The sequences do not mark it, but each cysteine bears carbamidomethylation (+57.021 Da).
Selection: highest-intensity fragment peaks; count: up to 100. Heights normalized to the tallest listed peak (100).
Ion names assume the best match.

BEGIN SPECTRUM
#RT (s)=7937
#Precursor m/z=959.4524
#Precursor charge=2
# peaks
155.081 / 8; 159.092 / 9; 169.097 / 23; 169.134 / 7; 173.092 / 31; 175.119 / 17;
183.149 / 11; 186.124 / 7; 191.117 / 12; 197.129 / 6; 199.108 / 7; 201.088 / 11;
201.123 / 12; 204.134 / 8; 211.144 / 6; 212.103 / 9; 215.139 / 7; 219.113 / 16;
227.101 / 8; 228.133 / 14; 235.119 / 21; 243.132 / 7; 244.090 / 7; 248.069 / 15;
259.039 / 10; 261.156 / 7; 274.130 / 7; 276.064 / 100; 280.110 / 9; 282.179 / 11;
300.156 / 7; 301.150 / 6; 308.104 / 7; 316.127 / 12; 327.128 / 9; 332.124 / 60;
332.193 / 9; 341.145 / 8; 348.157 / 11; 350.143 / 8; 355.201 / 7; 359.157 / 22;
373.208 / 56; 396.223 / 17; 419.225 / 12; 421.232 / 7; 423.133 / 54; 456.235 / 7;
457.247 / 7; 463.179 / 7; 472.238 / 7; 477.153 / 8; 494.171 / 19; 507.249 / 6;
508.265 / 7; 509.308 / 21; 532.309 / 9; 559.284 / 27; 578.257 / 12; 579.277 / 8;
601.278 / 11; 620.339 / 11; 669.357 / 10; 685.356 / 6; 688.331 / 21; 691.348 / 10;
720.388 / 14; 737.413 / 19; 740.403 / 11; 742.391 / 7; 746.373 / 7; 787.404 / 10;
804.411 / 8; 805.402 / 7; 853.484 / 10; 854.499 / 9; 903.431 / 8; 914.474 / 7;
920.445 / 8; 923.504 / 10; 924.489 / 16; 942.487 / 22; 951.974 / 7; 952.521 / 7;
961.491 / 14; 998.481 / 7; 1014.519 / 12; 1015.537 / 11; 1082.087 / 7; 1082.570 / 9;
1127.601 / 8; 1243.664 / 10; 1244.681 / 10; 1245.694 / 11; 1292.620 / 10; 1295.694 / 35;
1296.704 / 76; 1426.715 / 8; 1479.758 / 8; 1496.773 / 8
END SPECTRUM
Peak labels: y3 +PEK at 373.208, y4 +W at 559.284, y5 +E at 688.331, y6 +V at 787.404, y8 +NL at 1014.519, y9 +L at 1127.601, y11 +PA at 1295.694, b2 +DC at 276.064, b3 +F at 423.133, b4 +A at 494.171, y3-H2O at 355.201, a2 at 248.069, internal PAL at 282.179, internal FAE at 348.157, internal PALN at 396.223, internal PALNL at 509.308, immonium W at 159.092
Proposed sequence: DCFAEPALNLVEWPEK [0.99]
Formula: C87H128N20O27S
Explained intensity: 31%
Bonds covered: 10 of 15
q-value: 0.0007
Measured neutral mass: 1916.890 Da

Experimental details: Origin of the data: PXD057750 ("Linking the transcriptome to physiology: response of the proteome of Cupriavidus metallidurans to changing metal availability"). Sample source (organism): Cupriavidus metallidurans CH34. Sample details: medium: Tris-buffered mineral salt medium with sodium gluconate. Proteolytic enzyme: trypsin. Peptides were fragmented with HCD and the spectra were recorded on Orbitrap Exploris 480.